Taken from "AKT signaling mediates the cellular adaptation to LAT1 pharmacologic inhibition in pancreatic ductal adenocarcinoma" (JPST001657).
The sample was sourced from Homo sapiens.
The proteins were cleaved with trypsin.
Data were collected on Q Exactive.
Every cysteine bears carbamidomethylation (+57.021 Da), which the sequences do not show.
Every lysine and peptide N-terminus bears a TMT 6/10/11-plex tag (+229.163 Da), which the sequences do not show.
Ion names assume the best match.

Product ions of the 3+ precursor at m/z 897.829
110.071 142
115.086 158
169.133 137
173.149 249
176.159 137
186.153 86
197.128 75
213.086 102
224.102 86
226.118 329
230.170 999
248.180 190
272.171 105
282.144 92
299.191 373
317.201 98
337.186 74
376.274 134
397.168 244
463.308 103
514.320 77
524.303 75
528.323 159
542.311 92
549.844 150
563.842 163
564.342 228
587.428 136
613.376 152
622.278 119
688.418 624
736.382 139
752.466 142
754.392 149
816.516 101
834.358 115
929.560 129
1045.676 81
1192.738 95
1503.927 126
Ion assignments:
376.274,y1
463.308,y2
688.418,y4
1045.676,y5
1192.738,y6
1503.927,y9
752.466,y9²⁺
929.560,y13²⁺
397.168,b1
622.278,b3
834.358,b5
524.303,b3-H3PO4
736.382,b5-H3PO4
816.516,PTIFK internal
230.170,whole tag
Sequences that fit:
- S(+79.97)PQPDPVGTPTIFKPQSK (prob. 0.99)
Chemical formula: C111[13C]12H199N25[15N]3O36P; Calculated monoisotopic mass: 2690.4653 Da; Bonds covered: 9 of 17; Protein match: Proliferation marker protein Ki-67 (MKI67, P46013); Residues: 2223-2240; Measured neutral mass: 2690.465 Da; Residues whose order the peaks leave open: P2-Q3, P4-D5, P6-T9, P10-I12, P15-Q16